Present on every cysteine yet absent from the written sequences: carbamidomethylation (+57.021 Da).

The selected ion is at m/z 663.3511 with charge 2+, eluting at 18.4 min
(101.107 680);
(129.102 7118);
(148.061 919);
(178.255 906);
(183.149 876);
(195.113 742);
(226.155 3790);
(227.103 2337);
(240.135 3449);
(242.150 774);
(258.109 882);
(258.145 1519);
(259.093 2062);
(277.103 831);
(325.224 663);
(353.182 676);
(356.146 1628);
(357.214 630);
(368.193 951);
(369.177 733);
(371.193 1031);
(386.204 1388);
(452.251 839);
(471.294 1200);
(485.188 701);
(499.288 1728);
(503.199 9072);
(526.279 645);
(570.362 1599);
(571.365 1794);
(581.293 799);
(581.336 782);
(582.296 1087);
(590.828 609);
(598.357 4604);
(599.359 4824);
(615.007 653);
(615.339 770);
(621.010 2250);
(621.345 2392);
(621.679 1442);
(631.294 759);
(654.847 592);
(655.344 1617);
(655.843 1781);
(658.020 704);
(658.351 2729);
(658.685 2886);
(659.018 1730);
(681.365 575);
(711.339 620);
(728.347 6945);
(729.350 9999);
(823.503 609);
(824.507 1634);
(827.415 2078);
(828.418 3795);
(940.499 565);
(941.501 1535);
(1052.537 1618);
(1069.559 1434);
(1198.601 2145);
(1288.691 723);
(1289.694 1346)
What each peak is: 503.20 [y4+] | 728.35 [y6+] | 598.36 [b5+] | 240.14 [b2-H2O+] | 827.42 [y7+] | 259.09 [y2-H2O+] | 499.29 [b4+] | 356.15 [int PEE] | 570.36 [a5+] | 258.15 [b2+] | 386.20 [b3+] | 471.29 [a4+] | 371.19 [int EQI] | 368.19 [b3-H2O+] | 148.06 [y1+] | 452.25 [int PKPE] | 277.10 [y2+] | 581.29 [int PKPEE] | 631.29 [y5+] | 369.18 [b3-NH3+] | 485.19 [y4-H2O+] | 101.11 [a1+] | 353.18 [int EQI-H2O] | 325.22 [int VPK] | 823.50 [b7+] | 940.50 [y8+]
Candidate: KEQIVPKPEEE
Match probability: 99%
Formula: C58H96N14O21 | Calculated mass: 1324.6874 Da | Precursor mass error: +0.2 ppm | Matched intensity: 40% | Backbone bonds with an ion: 8 of 10 | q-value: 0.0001 | Protein's organism: Homo sapiens | Stretches of unproven order: K1-E2, P8-E9

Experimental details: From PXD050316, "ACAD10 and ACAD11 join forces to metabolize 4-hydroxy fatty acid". Sampled organism(s): Homo sapiens. Digestion: Glu-C. Mass spectrometer Orbitrap Fusion Lumos, fragmentation HCD.